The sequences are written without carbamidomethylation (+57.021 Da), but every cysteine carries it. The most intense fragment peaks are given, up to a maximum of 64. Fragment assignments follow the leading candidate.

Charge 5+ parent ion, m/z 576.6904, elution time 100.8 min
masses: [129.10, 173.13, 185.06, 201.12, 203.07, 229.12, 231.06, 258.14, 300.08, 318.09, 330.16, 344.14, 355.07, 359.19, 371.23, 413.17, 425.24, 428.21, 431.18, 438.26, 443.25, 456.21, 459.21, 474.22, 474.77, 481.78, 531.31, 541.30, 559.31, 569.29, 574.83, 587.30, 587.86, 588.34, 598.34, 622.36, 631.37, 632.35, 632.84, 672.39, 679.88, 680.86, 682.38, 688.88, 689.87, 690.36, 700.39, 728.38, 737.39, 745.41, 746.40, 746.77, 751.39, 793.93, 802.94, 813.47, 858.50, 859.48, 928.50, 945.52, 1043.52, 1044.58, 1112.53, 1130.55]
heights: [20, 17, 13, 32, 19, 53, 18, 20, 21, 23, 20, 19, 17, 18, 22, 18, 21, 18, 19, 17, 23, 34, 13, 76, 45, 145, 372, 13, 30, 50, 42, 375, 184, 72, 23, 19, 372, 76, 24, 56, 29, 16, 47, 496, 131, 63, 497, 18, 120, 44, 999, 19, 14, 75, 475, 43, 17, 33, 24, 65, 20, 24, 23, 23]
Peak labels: y12(2+) at 688.88, y13(2+) at 746.40, b7(2+) at 330.16, y12-H2O(2+) at 679.88, y13-H2O(2+) at 737.39
Putative IDs:
#1 MAPKGSSKQQSEEDLLLQDFSRNLSA | 60%
#2 VPHPQHPGDFGNFAVRDGSLWRYRA | 10%
More than one peptide fits the precursor and some of the fragments.

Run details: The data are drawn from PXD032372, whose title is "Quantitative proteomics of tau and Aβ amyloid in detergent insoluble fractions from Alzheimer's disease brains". The biological material was derived from Homo sapiens. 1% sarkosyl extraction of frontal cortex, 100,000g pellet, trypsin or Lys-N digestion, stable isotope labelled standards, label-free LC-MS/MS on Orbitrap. Experimental condition: material: frontal cortex; clinical group: Alzheimer's disease. The proteins had been digested by Lys-N. Note that the data were acquired on Orbitrap Eclipse with HCD fragmentation.